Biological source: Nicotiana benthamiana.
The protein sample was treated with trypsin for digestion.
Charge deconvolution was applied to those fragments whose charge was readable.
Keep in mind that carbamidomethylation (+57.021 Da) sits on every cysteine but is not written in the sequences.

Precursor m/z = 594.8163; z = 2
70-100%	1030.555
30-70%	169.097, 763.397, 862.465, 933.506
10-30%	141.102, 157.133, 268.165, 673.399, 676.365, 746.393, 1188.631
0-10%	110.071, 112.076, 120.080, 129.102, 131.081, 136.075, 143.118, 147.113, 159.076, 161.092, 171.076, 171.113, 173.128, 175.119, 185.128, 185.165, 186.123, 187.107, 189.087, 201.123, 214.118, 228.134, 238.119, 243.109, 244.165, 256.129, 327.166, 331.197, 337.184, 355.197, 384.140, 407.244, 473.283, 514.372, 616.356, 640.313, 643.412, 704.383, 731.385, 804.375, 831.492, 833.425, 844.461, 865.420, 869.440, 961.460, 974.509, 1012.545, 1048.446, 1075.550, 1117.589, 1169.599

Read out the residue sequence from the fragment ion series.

The precursor's neutral mass is 1187.618 Da, given m/z 594.8163 and charge 2+.

From the C-terminus, the y series, with water plus one proton (19.018) as its origin:
y1 147.113: +128.095 = K
y2 244.165: +97.052 = P
y3 331.197: +87.032 = S
y ion 676.365: +345.168 = a gap (residues unknown)
y ion 763.397: +87.032 = S
y ion 862.465: +99.068 = V
y ion 933.506: +71.041 = A
y ion 1030.555: +97.049 = P
y ion 1117.589: +87.034 = S
From: last y ion; to: whole peptide (MH+); difference: 71.04 = A

The b ions, taken from the N-terminus, build up from a proton (1.007):
b2 159.076: +158.069 = a gap that could be A + S, or G + T
b3 256.129: +97.053 = P
b4 327.166: +71.037 = A

The steps fix ASPAVS[gap 345.168]SPK, where a mass stands for residues that they leave open.

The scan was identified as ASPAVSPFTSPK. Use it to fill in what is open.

The gap of 345.168 is PFT, calculated 345.169.
The peptide's calculated mass is 1187.619 Da.

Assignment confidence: very high
Interpreted peaks:
immonium F 120.080
y1-H2O+ 129.102
a2+ 131.081
int(PA-CO) 141.102
int(AV-CO) 143.118
y1+ 147.113
b2+ 159.076
int(TS-CO) 161.092
int(PA) 169.097
int(TS-H2O) 171.076
int(AV) 171.113
int(VS) 187.107
int(TS) 189.087
a3+ 228.134
b3-H2O+ 238.119
y2+ 244.165
b3+ 256.129
int(PAV) 268.165
b4+ 327.166
y3+ 331.197
int(SPAV) 355.197
y6+ 676.365
y7+ 763.397
y8-H2O+ 844.461
y8+ 862.465
y9+ 933.506
y10-H2O+ 1012.545
y10+ 1030.555
y11+ 1117.589
parent+ 1188.631